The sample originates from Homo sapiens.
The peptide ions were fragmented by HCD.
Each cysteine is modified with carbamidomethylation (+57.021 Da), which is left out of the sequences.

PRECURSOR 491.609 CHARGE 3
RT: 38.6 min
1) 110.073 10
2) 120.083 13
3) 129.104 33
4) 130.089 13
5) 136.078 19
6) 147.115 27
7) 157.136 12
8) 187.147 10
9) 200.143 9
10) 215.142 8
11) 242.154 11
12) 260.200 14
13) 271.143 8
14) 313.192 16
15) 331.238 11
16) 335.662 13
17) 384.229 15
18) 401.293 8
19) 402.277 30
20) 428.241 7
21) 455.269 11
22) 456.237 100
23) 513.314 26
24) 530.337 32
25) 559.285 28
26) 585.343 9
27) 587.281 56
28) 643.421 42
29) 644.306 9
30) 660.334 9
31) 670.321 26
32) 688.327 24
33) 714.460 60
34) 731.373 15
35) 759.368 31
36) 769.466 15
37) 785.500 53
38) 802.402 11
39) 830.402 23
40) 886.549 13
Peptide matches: {"RQGNMTAALQAALK": 0.99}
Mods: none; Elemental formula: C61H109N21O19S; Cleavages seen: 10 of 13; Taxon: Homo sapiens; Precursor neutral mass: 1471.805 Da
Peak identities:
147.12 → y1
260.20 → y2
331.24 → y3
402.28 → y4
530.34 → y5
643.42 → y6
714.46 → y7
785.50 → y8
886.55 → y9
456.24 → b4
587.28 → b5
688.33 → b6
759.37 → b7
830.40 → b8
129.10 → y1-H2O
130.09 → y1-NH3
513.31 → y5-NH3
670.32 → b6-H2O
335.66 → b6-H2O^2+
428.24 → a4
559.29 → a5
660.33 → a6
731.37 → a7
242.15 → int(LQ)
271.14 → int(QAA)
313.19 → int(ALQ)
384.23 → int(AALQ)